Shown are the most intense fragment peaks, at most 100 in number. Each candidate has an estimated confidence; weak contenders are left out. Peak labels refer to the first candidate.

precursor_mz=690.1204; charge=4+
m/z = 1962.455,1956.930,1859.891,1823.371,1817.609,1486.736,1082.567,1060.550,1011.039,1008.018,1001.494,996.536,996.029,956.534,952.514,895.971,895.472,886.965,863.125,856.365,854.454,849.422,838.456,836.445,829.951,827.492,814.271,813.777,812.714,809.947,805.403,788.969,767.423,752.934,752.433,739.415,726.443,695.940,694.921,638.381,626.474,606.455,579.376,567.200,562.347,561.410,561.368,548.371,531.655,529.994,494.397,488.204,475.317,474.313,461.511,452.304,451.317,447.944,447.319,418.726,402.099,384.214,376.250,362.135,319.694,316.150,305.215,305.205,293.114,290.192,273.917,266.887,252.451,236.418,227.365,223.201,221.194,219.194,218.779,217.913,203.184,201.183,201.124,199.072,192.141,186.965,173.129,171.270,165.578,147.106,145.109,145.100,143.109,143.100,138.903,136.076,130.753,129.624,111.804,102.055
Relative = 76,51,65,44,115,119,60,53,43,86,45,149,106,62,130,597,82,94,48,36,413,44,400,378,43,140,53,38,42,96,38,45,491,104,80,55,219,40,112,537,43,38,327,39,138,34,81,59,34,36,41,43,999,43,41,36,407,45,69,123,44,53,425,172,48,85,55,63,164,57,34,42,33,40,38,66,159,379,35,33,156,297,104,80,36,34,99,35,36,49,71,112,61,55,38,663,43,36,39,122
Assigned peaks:
  451.32 y1
  579.38 y2
  290.19 y2^2
  726.44 y3
  827.49 y4
  956.53 y5
  694.92 y6^2
  752.43 y7^2
  809.95 y8^2
  838.46 y9^2
  895.97 y10^2
  952.51 y11^2
  996.03 y12^2
  1060.55 y13^2
  376.25 b1
  475.32 b2
  638.38 b3
  767.42 b4
  854.45 b5
  1082.57 b7
  561.37 y2-H2O
  562.35 y2-NH3
  829.95 y9-NH3^2
  886.97 y10-H2O^2
  836.45 b5-H2O
  447.32 a2
  173.13 internal SL-CO
  201.12 internal SL
  293.11 internal YE
  316.15 internal SLD
  102.06 immonium E
  136.08 immonium Y
  305.22 tag ion
  752.93 y7^2+i
  996.54 y12^2+i
Putative IDs:
1. (itraq8)-AVYESLDGDDK(itraq8)ETFQK(itraq8) [99%]
Mods: an iTRAQ 8-plex tag on the N-terminus, an iTRAQ 8-plex tag on K11 and an iTRAQ 8-plex tag on K16
Chemical formula: C101[13C]21H193N28[15N]3O40
Intensity explained: 66%
Backbone bonds with an ion: 15 of 15
Measured neutral mass: 2756.452 Da
Residues the ladder does not order: none

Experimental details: The sample was sourced from Phaeodactylum tricornutum. The sample: material: cells; fraction: fraction 1. MS instrument: LTQ Orbitrap Velos.